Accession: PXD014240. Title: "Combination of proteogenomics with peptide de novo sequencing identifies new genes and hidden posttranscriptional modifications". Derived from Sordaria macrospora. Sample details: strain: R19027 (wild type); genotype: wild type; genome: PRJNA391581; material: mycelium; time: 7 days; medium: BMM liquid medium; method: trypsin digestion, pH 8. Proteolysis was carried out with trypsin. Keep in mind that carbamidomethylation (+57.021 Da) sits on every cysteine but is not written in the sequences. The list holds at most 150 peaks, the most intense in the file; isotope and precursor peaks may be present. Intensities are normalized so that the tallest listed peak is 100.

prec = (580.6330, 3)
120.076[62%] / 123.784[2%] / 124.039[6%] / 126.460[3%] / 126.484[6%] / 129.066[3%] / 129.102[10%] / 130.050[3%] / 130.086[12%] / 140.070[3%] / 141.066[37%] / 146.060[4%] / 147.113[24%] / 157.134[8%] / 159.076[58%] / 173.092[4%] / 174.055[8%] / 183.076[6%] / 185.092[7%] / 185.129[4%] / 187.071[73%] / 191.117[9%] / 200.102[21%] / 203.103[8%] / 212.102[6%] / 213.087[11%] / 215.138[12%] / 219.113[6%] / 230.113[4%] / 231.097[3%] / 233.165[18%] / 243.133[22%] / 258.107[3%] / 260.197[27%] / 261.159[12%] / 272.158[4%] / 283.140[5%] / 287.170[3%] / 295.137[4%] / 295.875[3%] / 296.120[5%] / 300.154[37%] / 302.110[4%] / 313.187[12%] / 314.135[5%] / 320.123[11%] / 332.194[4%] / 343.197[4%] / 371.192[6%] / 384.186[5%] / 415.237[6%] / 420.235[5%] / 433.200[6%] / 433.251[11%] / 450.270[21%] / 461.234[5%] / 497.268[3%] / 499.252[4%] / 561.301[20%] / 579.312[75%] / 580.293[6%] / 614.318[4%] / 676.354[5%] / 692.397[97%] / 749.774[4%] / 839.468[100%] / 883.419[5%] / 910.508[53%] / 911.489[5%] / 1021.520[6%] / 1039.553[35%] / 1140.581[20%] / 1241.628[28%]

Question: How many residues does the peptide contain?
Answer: It has 15 residues.

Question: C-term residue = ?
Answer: K, lysine.

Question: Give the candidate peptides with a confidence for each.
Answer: GELAQTTEAFLEW[+3.9949]LK (90%)

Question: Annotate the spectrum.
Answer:
129.10 y1-H2O+
130.09 y1-NH3+
147.11 y1+
157.13 int. LA-CO
159.08 a2+
185.09 int. TT-H2O
185.13 int. LA
187.07 b2+
191.12 int. AF-CO
200.10 int. AQ
203.10 int. TT
212.10 int. QT-H2O
213.09 int. TE-H2O
215.14 int. EL-CO
219.11 int. AF
230.11 int. QT
231.10 int. TE
233.17 int. FL-CO
243.13 int. EL
260.20 y2+
261.16 int. FL
272.16 a3+
300.15 b3+
313.19 int. LAQ
320.12 int. EW[+3.9949]
332.19 int. AFL
343.20 a4+
371.19 b4+
420.24 y6++
433.25 y3-NH3+
450.27 y3+
499.25 b5+
561.30 y4-H2O+
676.35 y11-H2O++
692.40 y5+
839.47 y6+
883.42 b9-H2O+
910.51 y7+
1021.52 y8-H2O+
1039.55 y8+
1140.58 y9+
1241.63 y10+

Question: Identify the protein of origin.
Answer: DUF676 domain-containing protein (SMACR_07853, A0A8S8ZFI6), residues 53 to 67.